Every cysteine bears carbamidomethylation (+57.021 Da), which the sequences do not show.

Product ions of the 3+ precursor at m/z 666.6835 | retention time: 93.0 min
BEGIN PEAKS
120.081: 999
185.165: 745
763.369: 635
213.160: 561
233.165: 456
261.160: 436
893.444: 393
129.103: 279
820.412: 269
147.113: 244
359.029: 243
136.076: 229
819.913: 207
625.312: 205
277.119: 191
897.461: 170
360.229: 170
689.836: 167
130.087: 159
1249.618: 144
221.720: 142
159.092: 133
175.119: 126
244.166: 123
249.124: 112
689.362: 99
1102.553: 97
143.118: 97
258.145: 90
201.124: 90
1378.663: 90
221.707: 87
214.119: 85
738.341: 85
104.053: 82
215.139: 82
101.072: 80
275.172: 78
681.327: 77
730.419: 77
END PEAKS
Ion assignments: [(120.081, "F immonium"), (185.165, "a(2)+"), (763.369, "y(12)++"), (213.160, "b(2)+"), (233.165, "int(LF-CO)"), (261.160, "int(LF)"), (893.444, "y(14)++"), (129.103, "y(1)-H2O+"), (820.412, "y(13)++ isotope"), (147.113, "y(1)+"), (819.913, "y(13)++"), (625.312, "y(10)++"), (277.119, "int(FE)"), (360.229, "b(3)+"), (689.836, "y(11)++"), (130.087, "y(1)-NH3+"), (1249.618, "y(10)+"), (249.124, "int(FE-CO)"), (1102.553, "y(9)+"), (258.145, "y(2)-NH3+"), (1378.663, "y(11)+"), (101.072, "Q immonium"), (275.172, "y(2)+"), (681.327, "y(11)-NH3++"), (730.419, "y(6)+")]
Interpretation: VLFLFEFDEQGRELQK - almost certain, 99%
PTMs: none
Elemental formula: C93H140N22O27
Theoretical neutral mass: 1997.0258 Da
Error: +1.4 ppm
Backbone bonds with an ion: 9 of 15
Protein: Elongator complex protein 1 (ELP1, O95163)
Protein positions: 1242-1257
Protein's organism: Homo sapiens
Observed mass: 1997.029 Da
Order not shown by the fragments: V1-L2, D8-Q10, G11-L14

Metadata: Species: Homo sapiens. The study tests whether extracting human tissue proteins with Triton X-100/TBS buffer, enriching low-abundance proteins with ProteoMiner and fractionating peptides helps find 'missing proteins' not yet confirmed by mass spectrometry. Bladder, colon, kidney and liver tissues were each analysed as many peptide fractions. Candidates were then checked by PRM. Conditions of this sample: material: kidney tissue; method: LC-MS/MS, Q Exactive HF. Digest: trypsin. Fragmentation = HCD.